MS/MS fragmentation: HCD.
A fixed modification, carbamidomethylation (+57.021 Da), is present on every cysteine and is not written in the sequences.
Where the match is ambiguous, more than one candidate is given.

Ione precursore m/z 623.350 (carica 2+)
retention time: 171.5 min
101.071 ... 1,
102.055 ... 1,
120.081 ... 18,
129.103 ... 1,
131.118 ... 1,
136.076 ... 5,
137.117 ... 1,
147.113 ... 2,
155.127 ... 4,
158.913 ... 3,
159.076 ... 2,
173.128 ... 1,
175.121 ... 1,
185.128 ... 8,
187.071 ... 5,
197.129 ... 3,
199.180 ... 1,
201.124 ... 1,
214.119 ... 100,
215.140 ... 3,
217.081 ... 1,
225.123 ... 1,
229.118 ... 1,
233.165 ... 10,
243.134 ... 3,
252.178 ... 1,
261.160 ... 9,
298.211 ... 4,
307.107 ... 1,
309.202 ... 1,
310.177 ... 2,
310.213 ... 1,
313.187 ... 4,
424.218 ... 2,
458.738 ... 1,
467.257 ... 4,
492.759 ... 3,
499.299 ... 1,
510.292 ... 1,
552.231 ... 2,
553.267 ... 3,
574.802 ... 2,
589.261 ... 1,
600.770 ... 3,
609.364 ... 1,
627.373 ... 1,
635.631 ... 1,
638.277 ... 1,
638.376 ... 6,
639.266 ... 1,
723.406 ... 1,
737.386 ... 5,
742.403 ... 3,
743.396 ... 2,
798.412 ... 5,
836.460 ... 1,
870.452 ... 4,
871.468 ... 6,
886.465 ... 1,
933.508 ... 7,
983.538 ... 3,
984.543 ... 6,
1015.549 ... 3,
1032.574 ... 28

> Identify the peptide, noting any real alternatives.
(+43.01)-GLVPVLAENYK 0.90

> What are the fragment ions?
102.055 Imm-E; 129.103 y1-H2O; 136.076 Imm-Y; 147.113 y1; 185.128 internal LA; 197.129 internal VP; 214.119 b2; 310.177 y2; 310.213 internal LVP; 313.187 b3; 424.218 y3; 458.738 y8-NH3^2+; 467.257 y8^2+; 510.292 internal PVLAE; 553.267 y4; 737.386 y6; 836.460 y7; 933.508 y8; 1015.549 y9-NH3; 1032.574 y9

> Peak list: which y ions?
y1, y2, y3, y4, y6, y7, y8 and y9.

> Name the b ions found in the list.
b2 and b3.

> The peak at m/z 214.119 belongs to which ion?
You are looking at b2 at m/z 214.119, which corresponds to the first 2 residues (GL), charge 1+.